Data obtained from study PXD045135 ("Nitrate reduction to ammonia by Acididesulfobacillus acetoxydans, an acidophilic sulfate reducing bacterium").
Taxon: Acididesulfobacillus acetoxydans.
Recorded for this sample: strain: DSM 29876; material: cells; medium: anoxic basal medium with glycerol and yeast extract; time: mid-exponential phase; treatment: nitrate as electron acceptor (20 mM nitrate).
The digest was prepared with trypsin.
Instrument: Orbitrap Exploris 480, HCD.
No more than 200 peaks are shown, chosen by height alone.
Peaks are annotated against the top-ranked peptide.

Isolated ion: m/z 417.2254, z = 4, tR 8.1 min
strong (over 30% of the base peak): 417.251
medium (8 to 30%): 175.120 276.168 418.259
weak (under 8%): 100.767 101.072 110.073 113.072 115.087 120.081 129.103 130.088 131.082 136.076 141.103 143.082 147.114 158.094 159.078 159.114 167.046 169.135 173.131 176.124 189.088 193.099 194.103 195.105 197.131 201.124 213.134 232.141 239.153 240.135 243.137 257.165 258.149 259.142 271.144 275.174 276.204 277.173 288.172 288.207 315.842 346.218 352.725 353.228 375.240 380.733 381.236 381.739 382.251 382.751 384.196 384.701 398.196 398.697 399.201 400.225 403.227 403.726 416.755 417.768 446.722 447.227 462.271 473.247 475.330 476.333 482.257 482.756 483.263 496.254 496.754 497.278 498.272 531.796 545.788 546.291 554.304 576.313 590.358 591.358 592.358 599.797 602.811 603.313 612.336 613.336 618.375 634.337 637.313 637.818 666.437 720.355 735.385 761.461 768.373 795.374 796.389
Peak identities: {"175.120": "y1 +R", "276.168": "y2 +T", "375.240": "y3 +V", "462.271": "y4 +S", "576.313": "y5 +N", "159.078": "b2 +GT", "258.149": "b3 +V", "795.374": "b7", "398.196": "b7^2", "446.722": "b8^2 +P", "496.254": "b9^2 +V", "545.788": "b10^2 +V", "602.811": "b11^2 +N", "158.094": "y1-17", "259.142": "y2-17", "240.135": "b3-18", "637.313": "b12-18^2", "131.082": "a2", "400.225": "int. VVNS", "497.278": "int. PVVNS", "110.073": "imm. H", "176.124": "y1 iso1", "277.173": "y2 iso1", "398.697": "b7^2 iso1", "447.227": "b8^2 iso1", "496.754": "b9^2 iso1", "546.291": "b10^2 iso1", "603.313": "b11^2 iso1", "637.818": "b12-18^2 iso1"}
Top candidate: GTVDREHPVVNSVTR
Confidence in the match: 99%
Error: +7.8 ppm | Explained intensity: 23% | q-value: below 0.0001 | From protein: NADH-quinone oxidoreductase (DEACI_0889, A0A8S0WHH3) | Location: 87-101 | Protein's organism: Acididesulfobacillus acetoxydans | Neutral mass: 1664.872 Da | Residues whose order the peaks leave open: G1-T2, D4-H7